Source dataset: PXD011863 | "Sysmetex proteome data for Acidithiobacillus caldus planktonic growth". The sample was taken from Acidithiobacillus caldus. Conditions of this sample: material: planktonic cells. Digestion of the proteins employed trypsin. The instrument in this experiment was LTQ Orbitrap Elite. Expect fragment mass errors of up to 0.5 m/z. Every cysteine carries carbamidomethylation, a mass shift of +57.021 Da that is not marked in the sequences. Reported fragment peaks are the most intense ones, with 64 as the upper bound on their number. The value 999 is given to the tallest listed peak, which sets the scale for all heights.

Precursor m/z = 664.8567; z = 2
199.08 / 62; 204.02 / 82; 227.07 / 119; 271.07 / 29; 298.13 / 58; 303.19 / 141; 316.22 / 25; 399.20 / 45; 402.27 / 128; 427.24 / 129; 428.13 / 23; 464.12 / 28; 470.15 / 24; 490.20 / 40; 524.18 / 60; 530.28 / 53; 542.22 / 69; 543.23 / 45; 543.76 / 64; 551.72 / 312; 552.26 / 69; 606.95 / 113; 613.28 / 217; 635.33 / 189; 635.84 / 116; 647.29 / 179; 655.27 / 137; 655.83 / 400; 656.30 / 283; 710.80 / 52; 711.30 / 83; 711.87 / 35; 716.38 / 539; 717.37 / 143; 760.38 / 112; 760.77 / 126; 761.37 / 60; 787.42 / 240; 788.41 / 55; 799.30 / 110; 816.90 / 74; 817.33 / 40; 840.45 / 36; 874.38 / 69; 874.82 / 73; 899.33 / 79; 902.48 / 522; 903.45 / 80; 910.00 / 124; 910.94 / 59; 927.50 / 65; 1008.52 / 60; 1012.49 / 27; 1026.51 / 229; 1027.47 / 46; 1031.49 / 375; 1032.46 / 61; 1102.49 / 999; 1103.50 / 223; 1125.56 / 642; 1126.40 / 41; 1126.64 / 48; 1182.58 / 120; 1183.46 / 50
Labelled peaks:
1102.49,y11
1125.56,b11
716.38,y7
902.48,y9
655.83,precursor-H2O^2
1031.49,y10
551.72,y11^2
787.42,y8
1026.51,b10
1103.50,y11+i
613.28,b6
717.37,y7+i
303.19,y3
427.24,b4
402.27,y4
1182.58,b12
227.07,b2
799.30,b8
204.02,y2
903.45,y9+i
542.22,b5
927.50,b9
199.08,a2
1032.46,y10+i
524.18,b5-H2O
1008.52,b10-H2O
298.13,b3
788.41,y8+i
530.28,y5
1183.46,b12+i
1027.47,b10+i
399.20,a4
1126.40,b11+i
428.13,b4+i
Sequence: LIAEDAGEQVVGK (99%)
PTMs: none | Mass error: +0.4 ppm | Share of listed intensity explained: 73% | Bond coverage: 10 of 12 | Measured neutral mass: 1327.699 Da | Order not shown by the fragments: G7-E8